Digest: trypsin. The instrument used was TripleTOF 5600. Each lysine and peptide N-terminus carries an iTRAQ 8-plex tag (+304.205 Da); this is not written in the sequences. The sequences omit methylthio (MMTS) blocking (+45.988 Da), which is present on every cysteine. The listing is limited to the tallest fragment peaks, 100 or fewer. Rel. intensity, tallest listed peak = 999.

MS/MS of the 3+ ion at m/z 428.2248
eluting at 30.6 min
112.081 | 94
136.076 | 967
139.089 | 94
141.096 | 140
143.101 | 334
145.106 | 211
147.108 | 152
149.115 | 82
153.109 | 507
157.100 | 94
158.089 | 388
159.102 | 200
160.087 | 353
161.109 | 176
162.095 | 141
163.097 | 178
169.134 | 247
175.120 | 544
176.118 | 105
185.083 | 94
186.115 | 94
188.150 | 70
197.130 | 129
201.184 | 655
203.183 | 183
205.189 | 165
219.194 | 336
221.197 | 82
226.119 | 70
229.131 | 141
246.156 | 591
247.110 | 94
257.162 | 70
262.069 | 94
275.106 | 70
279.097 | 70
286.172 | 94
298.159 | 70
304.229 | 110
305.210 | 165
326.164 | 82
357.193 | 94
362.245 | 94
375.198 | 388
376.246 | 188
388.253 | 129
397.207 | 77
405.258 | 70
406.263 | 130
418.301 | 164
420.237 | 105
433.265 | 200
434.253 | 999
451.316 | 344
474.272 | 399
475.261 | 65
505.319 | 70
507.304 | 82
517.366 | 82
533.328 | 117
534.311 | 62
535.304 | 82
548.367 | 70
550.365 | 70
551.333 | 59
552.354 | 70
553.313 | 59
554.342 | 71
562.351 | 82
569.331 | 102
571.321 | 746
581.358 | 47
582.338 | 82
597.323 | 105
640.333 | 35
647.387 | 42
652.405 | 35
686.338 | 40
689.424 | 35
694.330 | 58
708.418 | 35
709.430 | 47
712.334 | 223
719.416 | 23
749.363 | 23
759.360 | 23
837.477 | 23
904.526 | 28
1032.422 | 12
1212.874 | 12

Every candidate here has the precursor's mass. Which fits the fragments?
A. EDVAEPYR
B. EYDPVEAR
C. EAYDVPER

The peptide is EYDPVEAR (B). How many b and y ions does each candidate match? 2 for A, 9 for B and 2 for C.

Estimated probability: 99%
Peak labels:
- 136.076: immonium Y
- 158.089: y1-NH3
- 169.134: PV-CO internal
- 175.120: y1
- 197.130: PV internal
- 229.131: y2-NH3
- 246.156: y2
- 279.097: YD internal
- 357.193: y3-H2O
- 375.198: y3
- 397.207: PVEA internal
- 406.263: a1
- 434.253: b1
- 474.272: y4
- 553.313: y5-H2O
- 569.331: a2
- 571.321: y5
- 597.323: b2
- 686.338: y6
- 694.330: b3-H2O
- 712.334: b3